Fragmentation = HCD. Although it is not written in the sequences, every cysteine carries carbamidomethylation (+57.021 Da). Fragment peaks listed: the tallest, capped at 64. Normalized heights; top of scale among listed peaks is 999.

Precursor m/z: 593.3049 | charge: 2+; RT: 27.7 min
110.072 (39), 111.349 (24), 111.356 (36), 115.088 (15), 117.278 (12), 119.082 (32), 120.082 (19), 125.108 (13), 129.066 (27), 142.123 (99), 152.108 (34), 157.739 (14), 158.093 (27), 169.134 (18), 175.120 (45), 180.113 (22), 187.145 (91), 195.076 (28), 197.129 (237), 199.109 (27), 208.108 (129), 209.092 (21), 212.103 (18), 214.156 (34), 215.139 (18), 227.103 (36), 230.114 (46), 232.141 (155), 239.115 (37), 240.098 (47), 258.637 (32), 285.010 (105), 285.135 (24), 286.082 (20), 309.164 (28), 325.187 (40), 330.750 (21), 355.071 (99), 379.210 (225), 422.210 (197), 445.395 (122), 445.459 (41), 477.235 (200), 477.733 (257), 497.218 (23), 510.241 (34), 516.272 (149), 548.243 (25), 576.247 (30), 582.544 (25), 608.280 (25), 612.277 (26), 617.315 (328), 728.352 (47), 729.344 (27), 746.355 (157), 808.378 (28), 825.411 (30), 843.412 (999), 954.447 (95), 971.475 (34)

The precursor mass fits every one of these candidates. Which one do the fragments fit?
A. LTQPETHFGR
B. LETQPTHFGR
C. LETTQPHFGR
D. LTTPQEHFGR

A
Matched fragment ions of the b and y series: 12 for A, 7 for B, 5 for C and 7 for D.

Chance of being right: 0.99
Interpreted peaks: 175.120 y1, 232.141 y2, 379.210 y3, 516.272 y4, 617.315 y5, 309.164 y5++, 746.355 y6, 843.412 y7, 422.210 y7++, 971.475 y8, 215.139 b2, 477.733 b8++, 158.093 y1-NH3, 728.352 y6-H2O, 729.344 y6-NH3, 825.411 y7-H2O, 954.447 y8-NH3, 477.235 y8-H2O++, 197.129 b2-H2O, 325.187 b3-H2O, 187.145 a2, 199.109 int PE-CO, 209.092 int PE-H2O, 212.103 int TQ-H2O, 227.103 int PE, 230.114 int TQ, 239.115 int TH, 285.135 int HF, 612.277 int PETHF, 110.072 imm(H), 120.082 imm(F)